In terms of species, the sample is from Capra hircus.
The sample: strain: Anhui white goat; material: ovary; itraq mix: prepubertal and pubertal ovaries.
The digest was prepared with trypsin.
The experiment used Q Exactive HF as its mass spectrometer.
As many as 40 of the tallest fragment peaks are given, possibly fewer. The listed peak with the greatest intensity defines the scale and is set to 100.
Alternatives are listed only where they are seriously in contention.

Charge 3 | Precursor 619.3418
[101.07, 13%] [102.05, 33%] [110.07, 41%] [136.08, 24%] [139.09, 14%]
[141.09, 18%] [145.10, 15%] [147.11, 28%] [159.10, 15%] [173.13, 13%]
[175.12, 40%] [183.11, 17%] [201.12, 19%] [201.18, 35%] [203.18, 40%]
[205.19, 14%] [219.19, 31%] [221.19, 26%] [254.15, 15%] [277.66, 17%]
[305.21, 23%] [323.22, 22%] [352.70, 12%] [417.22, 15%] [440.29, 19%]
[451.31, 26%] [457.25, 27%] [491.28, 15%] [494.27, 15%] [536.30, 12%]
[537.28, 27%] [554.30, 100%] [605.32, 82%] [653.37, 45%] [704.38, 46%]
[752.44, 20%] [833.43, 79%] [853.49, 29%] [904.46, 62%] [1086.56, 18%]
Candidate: (+304.21)-GGGEVEAVTVVPPGQR (prob. 99%)
Modified residues: an iTRAQ 8-plex tag on the N-terminus | Elemental formula: C73[13C]7H134N23[15N]O26 | Matched intensity: 59% | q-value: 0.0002 | Observed mass: 1855.004 Da | Order not fixed by the main ion series: G1-E4, P13-Q15
Ion assignments:
  101.07 imm Q
  102.05 imm E
  173.13 int. VT-CO
  175.12 y1
  183.11 int. VT-H2O
  201.12 int. VT
  277.66 y5++
  457.25 y4
  537.28 y5-NH3
  554.30 y5
  605.32 b4
  653.37 y6
  704.38 b5
  752.44 y7
  833.43 b6
  853.49 y8
  904.46 b7
  1086.56 b9-H2O